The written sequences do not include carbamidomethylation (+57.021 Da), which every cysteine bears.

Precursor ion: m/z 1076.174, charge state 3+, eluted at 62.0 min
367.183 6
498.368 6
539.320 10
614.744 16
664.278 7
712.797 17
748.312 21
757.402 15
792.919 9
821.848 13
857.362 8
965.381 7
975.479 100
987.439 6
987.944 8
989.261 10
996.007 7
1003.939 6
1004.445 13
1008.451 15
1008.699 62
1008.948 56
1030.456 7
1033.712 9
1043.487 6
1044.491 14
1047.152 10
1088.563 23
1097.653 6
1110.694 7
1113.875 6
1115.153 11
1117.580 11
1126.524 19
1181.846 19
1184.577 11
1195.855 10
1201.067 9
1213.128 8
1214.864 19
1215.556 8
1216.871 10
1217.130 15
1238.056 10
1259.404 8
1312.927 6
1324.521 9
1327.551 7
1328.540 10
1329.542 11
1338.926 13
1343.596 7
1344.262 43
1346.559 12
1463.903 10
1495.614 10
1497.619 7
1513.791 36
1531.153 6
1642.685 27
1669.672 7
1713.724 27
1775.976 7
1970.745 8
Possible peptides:
#1 NPDNYFMDVEQAAFAPTNIIPGLDFSPDK: weak, 60%
Measured neutral mass: 3225.500 Da
Fragment ions:
367.183 6 unassigned
498.368 6 unassigned
539.320 10 PTNII internal
614.744 16 unassigned
664.278 7 unassigned
712.797 17 unassigned
748.312 21 unassigned
757.402 15 y14^2
792.919 9 y15^2
821.848 13 unassigned
857.362 8 unassigned
965.381 7 unassigned
975.479 100 y9
987.439 6 unassigned
987.944 8 unassigned
989.261 10 unassigned
996.007 7 unassigned
1003.939 6 unassigned
1004.445 13 unassigned
1008.451 15 unassigned
1008.699 62 unassigned
1008.948 56 unassigned
1030.456 7 unassigned
1033.712 9 unassigned
1043.487 6 unassigned
1044.491 14 unassigned
1047.152 10 unassigned
1088.563 23 y10
1097.653 6 unassigned
1110.694 7 unassigned
1113.875 6 unassigned
1115.153 11 unassigned
1117.580 11 unassigned
1126.524 19 unassigned
1181.846 19 unassigned
1184.577 11 unassigned
1195.855 10 unassigned
1201.067 9 unassigned
1213.128 8 unassigned
1214.864 19 unassigned
1215.556 8 unassigned
1216.871 10 unassigned
1217.130 15 unassigned
1238.056 10 unassigned
1259.404 8 unassigned
1312.927 6 unassigned
1324.521 9 unassigned
1327.551 7 unassigned
1328.540 10 unassigned
1329.542 11 unassigned
1338.926 13 unassigned
1343.596 7 unassigned
1344.262 43 unassigned
1346.559 12 unassigned
1463.903 10 unassigned
1495.614 10 b13
1497.619 7 unassigned
1513.791 36 y14
1531.153 6 unassigned
1642.685 27 b14
1669.672 7 unassigned
1713.724 27 b15
1775.976 7 unassigned
1970.745 8 unassigned

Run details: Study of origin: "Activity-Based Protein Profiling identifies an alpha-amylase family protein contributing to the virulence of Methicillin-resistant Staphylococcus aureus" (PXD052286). The sample under study is from Staphylococcus aureus. Live cells labelled with biotinylated probes (2 µM) or DMSO, lysed in RIPA, streptavidin enrichment, on-bead trypsin digestion, C18 cleanup; nanoLC C18 60 min gradient, Orbitrap Exploris 480 DDA Top20; Proteome Discoverer 2.5. Experimental condition: strain: USA300 JE2; material: cells; medium: tryptic soy agar with 100 mM MgCl2; time: 24 h growth; extract: streptavidin enrichment of probe-labelled proteins. Proteins were digested with trypsin. These are CID spectra.